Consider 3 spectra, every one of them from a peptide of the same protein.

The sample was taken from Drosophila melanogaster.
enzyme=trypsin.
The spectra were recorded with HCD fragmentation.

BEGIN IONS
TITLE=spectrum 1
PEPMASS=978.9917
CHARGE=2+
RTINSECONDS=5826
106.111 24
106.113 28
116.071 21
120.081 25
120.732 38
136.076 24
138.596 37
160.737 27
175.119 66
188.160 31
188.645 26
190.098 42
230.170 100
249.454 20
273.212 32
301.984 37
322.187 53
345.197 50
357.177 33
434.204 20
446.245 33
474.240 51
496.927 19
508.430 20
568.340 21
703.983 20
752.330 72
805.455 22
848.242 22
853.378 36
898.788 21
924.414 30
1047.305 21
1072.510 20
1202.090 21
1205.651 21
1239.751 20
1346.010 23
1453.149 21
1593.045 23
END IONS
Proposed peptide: (tmt)-DEYDTALDQLLEFR (near certain)
Interpreted peaks: F immonium 120.081, Y immonium 136.076, y(1) 175.119, tag ion 230.170, y(2) 322.187, b(1) 345.197, int(LDQ) 357.177, y(3)-NH3 434.204, a(2) 446.245, b(2) 474.240, b(4) 752.330, y(6) 805.455, b(5) 853.378, b(6) 924.414, y(10) 1205.651

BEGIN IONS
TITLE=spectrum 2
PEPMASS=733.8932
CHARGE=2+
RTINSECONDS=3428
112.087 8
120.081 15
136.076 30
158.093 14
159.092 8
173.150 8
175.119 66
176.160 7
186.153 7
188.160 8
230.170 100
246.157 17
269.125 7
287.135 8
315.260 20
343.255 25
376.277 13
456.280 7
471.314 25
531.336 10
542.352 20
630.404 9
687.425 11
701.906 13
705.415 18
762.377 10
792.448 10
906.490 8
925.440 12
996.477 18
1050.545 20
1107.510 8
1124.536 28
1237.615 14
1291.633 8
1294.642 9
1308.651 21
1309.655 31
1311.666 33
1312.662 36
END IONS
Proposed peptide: (tmt)-LQAYSNSGLER (near certain)
Interpreted peaks: R-NH3 immonium 112.087, Y immonium 136.076, y(1)-NH3 158.093, y(1) 175.119, tag ion 230.170, y(2)-NH3 287.135, a(1) 315.260, b(1) 343.255, b(2) 471.314, b(3) 542.352, b(4) 705.415, y(7) 762.377, b(5) 792.448, b(6) 906.490, y(8) 925.440, y(9) 996.477, b(8) 1050.545, y(10)-NH3 1107.510, y(10) 1124.536

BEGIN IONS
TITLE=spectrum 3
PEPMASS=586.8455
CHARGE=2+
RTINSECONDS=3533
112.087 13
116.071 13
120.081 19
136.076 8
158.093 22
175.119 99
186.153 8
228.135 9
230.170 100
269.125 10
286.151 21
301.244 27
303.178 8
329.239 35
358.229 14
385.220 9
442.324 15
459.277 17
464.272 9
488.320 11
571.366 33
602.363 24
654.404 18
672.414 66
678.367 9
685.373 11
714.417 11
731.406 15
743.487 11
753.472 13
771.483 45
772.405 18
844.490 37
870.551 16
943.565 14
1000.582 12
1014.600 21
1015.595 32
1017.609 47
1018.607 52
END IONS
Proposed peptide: (tmt)-QTPESLLR (near certain)
Interpreted peaks: R-NH3 immonium 112.087, y(1)-NH3 158.093, y(1) 175.119, tag ion 230.170, b(1) 358.229, b(2) 459.277, y(4) 488.320, b(4) 685.373, y(6) 714.417, b(5) 772.405

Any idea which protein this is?
Protein misato (mst, O01939).

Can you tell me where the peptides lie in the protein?
QTPESLLR (349-356), LQAYSNSGLER (541-551), DEYDTALDQLLEFR (552-565).

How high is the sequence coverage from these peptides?
The covered part amounts to 33 of 574 residues (6%).